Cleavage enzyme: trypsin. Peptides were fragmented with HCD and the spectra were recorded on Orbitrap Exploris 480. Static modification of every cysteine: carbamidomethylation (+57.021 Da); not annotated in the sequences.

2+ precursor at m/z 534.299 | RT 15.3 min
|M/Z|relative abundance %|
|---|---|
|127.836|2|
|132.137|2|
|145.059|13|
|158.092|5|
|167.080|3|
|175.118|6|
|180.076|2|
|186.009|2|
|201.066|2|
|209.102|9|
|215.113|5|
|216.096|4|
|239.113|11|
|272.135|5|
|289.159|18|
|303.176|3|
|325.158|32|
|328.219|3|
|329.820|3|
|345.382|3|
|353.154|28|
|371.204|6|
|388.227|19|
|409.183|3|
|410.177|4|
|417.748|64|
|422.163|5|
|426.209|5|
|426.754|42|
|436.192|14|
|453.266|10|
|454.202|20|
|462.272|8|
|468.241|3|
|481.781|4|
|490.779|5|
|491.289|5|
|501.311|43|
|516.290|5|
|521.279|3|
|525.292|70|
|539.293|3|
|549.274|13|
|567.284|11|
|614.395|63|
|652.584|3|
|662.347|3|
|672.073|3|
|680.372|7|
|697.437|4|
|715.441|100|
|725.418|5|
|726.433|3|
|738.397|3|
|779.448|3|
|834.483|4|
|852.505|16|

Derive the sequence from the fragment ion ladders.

Taking the precursor at m/z 534.299 with its charge of 2+, we get a neutral mass of 1066.583 Da.

y fragments, read from the C-terminus, starting with one water and one proton (19.018):
y1 175.118: +156.100 = R
y(n) 289.159: +114.041 = a gap consistent with N, or G + G
y(n) 388.227: +99.068 = V
y(n) 501.311: +113.084 = L/I
y(n) 614.395: +113.084 = L/I
y(n) 715.441: +101.046 = T
y(n) 852.505: +137.064 = H
Whole peptide (MH+) minus the last y ion: 215.09 = a gap (could be N + T, or Q + S, in either order)

We read the b series from the N-terminus, starting from a proton (1.007):
b2 145.059: +144.052 = a gap (could be G + S, in either order)
b3 216.096: +71.037 = A
b4 353.154: +137.058 = H
b5 454.202: +101.048 = T
b6 567.284: +113.082 = L/I
b7 680.372: +113.088 = L/I

Combined: <144.052>AHTLLV<114.041>R. These steps give only the mass of each gap. L stands for leucine or isoleucine, which have the same mass.

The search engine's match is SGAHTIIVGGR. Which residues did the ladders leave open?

SG accounts for the 144.052 gap (calc. 144.053).
GG accounts for the 114.041 gap (calc. 114.043).
The peptide's calculated mass is 1066.588 Da.

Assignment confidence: high
Annotated peaks:
b2 145.059
y1-NH3 158.092
y1 175.118
AH internal 209.102
y2-NH3 215.113
b3 216.096
HT internal 239.113
y3-NH3 272.135
y3 289.159
a4 325.158
TII internal 328.219
b4 353.154
y4-NH3 371.204
y4 388.227
y8-H2O 2+ 417.748
a5 426.209
y8 2+ 426.754
b5-H2O 436.192
y9-H2O 2+ 453.266
b5 454.202
y9 2+ 462.272
y10-H2O 2+ 481.781
y10 2+ 490.779
y5 501.311
precursor-H2O 2+ 525.292
a6 539.293
b6-H2O 549.274
b6 567.284
y6 614.395
b7 680.372
y7-H2O 697.437
y7 715.441
y8-H2O 834.483
y8 852.505